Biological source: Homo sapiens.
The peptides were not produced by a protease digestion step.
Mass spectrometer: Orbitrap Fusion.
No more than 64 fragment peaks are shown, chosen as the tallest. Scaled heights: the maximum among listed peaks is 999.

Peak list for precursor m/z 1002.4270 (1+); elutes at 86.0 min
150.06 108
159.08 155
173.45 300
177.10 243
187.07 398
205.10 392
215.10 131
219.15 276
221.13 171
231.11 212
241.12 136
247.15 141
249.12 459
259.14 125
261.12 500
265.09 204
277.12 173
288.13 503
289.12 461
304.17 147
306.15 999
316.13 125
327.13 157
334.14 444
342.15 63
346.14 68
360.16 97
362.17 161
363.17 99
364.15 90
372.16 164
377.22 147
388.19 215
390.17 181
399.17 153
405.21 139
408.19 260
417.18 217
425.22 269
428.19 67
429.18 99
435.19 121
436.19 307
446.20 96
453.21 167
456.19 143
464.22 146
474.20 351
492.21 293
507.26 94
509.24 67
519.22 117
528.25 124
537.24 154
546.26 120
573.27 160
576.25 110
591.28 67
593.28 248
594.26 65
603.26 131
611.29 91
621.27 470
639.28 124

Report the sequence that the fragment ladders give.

The neutral mass calculated from the precursor m/z 1002.4270 and charge 1+ is 1001.420 Da.

Stepping through the y ions from the C-terminus, beginning from water plus a proton (19.018):
y1 150.06: +131.04 = M
y2 265.09: +115.03 = D
y3 364.15: +99.06 = V
Going from the last y ion to the whole peptide (MH+): 638.28 = a stretch of undetermined residues

b fragments, read from the N-terminus, starting with one proton (1.007):
b? 187.07: +186.06 = a gap consistent with W, or A + D, or E + G
b? 334.14: +147.07 = F
b? 435.19: +101.05 = T
b? 492.21: +57.02 = G
b? 639.28: +147.07 = F
Remaining mass between the last b ion and MH+ - H2O: 345.14 = a stretch of undetermined residues

That gives (186.06 Da)FTGFVDM; these steps do not settle the rest.

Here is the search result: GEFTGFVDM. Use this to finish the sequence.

GE weighs 186.064, for the gap of 186.06.
The whole peptide comes to 1001.416 Da, against 1001.420 measured.

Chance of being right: 99%
Interpreted peaks: 150.06 -> y1, 159.08 -> a2, 187.07 -> b2, 265.09 -> y2, 304.17 -> int. GFV, 306.15 -> a3, 334.14 -> b3, 346.14 -> y3-H2O, 362.17 -> int. FVD, 364.15 -> y3, 405.21 -> int. TGFV, 417.18 -> b4-H2O, 435.19 -> b4, 453.21 -> int. FTGF, 464.22 -> a5, 474.20 -> b5-H2O, 492.21 -> b5, 611.29 -> a6, 621.27 -> b6-H2O, 639.28 -> b6